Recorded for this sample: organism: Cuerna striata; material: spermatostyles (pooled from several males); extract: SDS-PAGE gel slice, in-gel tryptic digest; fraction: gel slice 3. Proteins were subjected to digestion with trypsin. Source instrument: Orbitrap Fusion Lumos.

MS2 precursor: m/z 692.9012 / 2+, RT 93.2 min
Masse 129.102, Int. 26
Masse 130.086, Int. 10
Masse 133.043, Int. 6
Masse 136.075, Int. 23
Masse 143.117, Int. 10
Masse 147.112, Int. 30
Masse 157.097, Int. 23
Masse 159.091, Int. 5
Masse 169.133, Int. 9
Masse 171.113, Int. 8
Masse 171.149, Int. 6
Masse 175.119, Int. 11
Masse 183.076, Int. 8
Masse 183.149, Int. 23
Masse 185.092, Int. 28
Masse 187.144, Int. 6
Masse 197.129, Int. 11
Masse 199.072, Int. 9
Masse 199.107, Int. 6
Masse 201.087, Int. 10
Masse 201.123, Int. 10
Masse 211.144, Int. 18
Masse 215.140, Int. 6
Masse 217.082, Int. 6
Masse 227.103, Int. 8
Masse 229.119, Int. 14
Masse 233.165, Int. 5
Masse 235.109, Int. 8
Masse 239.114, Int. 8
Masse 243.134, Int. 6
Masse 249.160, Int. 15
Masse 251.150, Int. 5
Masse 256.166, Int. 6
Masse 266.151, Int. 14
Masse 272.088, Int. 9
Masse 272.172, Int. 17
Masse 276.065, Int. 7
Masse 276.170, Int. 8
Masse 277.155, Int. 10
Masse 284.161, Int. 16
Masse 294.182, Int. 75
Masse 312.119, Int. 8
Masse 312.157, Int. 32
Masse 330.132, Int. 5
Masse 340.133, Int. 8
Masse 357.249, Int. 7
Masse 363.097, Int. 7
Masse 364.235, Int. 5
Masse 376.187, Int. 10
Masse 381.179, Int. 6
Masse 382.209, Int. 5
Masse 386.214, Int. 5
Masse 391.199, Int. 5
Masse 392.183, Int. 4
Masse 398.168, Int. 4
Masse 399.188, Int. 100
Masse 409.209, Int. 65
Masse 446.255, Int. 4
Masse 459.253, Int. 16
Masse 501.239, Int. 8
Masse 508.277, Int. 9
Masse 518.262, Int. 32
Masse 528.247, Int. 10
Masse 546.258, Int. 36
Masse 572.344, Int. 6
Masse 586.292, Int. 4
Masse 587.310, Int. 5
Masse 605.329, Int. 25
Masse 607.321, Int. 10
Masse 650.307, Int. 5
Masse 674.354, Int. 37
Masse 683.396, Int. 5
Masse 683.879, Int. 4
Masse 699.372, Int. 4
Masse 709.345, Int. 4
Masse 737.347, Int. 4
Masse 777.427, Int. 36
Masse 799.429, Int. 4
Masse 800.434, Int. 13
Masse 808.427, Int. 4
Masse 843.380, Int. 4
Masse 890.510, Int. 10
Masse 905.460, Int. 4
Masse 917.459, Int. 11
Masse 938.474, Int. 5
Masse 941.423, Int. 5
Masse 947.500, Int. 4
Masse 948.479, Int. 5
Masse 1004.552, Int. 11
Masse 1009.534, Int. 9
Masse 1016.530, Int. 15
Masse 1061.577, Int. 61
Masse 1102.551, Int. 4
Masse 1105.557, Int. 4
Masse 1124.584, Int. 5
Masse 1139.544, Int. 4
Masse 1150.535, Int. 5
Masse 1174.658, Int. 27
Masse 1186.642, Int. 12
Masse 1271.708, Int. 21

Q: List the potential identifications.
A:
  LPIGNLGISFTPR	high, 99%

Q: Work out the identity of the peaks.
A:
| m/z | ion |
|---|---|
| 175.12 | y(1) |
| 183.15 | a(2) |
| 211.14 | b(2) |
| 272.17 | y(2) |
| 607.32 | y(5) |
| 777.43 | y(7) |
| 890.51 | y(8) |
| 1004.55 | y(9) |
| 1061.58 | y(10) |
| 1174.66 | y(11) |
| 1271.71 | y(12) |

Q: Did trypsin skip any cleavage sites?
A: No missed sites.